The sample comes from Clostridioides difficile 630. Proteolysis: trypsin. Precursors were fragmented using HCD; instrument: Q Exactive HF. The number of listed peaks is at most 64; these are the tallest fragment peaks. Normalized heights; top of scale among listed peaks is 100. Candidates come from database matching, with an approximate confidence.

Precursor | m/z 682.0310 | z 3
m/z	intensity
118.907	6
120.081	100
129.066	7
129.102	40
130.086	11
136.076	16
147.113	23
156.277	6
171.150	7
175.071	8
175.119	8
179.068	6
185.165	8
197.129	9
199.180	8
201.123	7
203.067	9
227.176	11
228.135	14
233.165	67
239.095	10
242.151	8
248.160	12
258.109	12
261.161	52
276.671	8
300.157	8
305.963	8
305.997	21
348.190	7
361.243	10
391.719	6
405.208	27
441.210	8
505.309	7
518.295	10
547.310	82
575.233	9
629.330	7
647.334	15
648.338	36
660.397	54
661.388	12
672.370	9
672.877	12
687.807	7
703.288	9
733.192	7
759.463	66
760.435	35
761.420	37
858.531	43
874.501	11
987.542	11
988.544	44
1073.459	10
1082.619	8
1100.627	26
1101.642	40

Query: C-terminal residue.
Residue: lysine (K).

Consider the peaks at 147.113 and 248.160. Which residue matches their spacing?
Peak-to-peak difference 101.047; matches threonine (T), residue mass 101.048.

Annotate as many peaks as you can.
y1-H2O at 129.102, y1-NH3 at 130.086, y1 at 147.113, a2 at 175.071, b2 at 203.067, y2 at 248.160, int LGE at 300.157, y3 at 361.243, y5 at 547.310, b6 at 575.233, y6 at 660.397, b7 at 703.288, y7 at 759.463, y8 at 858.531, b10 at 1073.459

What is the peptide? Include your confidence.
{"DSTDGVQIQELVVLGELTK": "very high"}
Likely co-fragmented peptide: FLLNLIELGGGSK [z=2] - b2 at 261.161, y4 at 348.190, y5 at 405.208, y6 at 518.295, y7 at 647.334, y10 at 987.542, y11 at 1100.627